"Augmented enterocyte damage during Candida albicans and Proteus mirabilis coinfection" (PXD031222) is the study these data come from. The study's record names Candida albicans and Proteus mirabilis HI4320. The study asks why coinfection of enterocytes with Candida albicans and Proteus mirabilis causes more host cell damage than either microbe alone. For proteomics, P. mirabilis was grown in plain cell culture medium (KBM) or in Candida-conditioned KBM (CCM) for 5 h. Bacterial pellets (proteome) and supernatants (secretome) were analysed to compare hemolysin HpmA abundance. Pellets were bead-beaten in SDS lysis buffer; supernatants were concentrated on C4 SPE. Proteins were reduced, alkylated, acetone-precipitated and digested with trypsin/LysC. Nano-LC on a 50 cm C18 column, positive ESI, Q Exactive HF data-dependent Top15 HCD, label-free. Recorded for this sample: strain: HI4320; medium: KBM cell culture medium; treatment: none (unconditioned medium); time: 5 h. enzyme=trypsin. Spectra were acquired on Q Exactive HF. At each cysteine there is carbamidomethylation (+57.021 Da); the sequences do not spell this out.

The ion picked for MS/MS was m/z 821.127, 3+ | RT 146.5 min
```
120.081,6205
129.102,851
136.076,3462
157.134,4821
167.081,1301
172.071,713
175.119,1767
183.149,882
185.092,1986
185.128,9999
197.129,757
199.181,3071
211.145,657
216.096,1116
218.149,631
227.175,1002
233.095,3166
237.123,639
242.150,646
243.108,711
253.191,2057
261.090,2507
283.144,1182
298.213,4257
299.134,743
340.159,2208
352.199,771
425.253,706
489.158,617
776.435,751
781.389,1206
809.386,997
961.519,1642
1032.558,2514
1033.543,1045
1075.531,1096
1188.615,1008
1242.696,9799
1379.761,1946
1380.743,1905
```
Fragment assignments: 175.12 (y1+ +R), 776.44 (y7+), 961.52 (y9+ +GQ), 1032.56 (y10+ +A), 1242.70 (y12+ +PI), 1379.76 (y13+ +H), 185.13 (b2+ +LA), 298.21 (b3+ +L), 157.13 (a2+), 172.07 (internal GN), 183.15 (internal PI-CO), 199.18 (internal LI-CO), 211.15 (internal PI), 216.10 (internal SQ), 227.18 (internal LI), 242.15 (internal IAG), 243.11 (internal GNA), 352.20 (internal TLH), 120.08 (F immonium)
Proposed peptides: {"LALIGNASQTLHPIAGQGFNLGLR": "fairly high"}
Theoretical neutral mass: 2460.3601 Da
Matched intensity: 64%
From protein: 2-octaprenyl-6-methoxyphenol hydroxylase (ubiH, B4F0P1)
Organism: Proteus mirabilis
Order not fixed by the main ion series: L1-A2, I4-L11, P13-I14, G16-Q17, G18-L23